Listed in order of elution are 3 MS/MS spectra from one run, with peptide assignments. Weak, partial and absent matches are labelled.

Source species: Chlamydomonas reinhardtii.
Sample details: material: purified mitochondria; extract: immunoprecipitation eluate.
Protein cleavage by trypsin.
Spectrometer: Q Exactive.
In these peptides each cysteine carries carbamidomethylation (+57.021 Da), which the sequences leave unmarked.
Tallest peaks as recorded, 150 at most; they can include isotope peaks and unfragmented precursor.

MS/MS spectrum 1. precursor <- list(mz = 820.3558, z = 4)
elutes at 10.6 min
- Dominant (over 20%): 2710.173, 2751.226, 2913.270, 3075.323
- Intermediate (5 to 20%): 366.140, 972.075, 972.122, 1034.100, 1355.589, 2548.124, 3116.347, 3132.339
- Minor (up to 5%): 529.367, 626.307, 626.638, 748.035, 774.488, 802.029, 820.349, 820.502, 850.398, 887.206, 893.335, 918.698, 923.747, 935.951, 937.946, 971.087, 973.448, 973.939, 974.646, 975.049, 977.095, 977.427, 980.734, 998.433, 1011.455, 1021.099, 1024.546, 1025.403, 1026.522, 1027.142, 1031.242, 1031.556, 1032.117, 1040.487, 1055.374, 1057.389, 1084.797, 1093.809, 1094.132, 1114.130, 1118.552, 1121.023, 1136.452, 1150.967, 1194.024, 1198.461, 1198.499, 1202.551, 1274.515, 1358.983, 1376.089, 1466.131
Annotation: nothing assigned
Candidates: unassigned

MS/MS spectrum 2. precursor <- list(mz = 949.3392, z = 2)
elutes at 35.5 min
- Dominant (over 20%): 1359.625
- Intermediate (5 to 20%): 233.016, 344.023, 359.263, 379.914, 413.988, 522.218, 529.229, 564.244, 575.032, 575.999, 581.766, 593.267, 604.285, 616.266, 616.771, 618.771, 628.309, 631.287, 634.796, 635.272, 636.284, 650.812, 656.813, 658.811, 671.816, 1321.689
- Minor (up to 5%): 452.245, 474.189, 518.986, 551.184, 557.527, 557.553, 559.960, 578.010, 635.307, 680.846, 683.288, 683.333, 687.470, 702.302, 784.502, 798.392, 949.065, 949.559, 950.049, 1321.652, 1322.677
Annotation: nothing assigned
Candidates: not identified

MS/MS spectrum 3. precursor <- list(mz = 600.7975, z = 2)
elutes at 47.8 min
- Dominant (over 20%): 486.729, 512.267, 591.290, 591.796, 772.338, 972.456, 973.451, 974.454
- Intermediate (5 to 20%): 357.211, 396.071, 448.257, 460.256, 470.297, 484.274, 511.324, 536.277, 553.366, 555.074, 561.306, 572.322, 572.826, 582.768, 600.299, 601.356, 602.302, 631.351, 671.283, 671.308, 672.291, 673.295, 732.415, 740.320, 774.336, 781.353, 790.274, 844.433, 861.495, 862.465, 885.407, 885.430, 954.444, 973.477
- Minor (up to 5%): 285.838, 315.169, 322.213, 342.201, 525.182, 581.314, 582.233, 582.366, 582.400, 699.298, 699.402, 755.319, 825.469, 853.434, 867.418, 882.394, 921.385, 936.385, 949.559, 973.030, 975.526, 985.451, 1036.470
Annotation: nothing assigned
Candidates: unassigned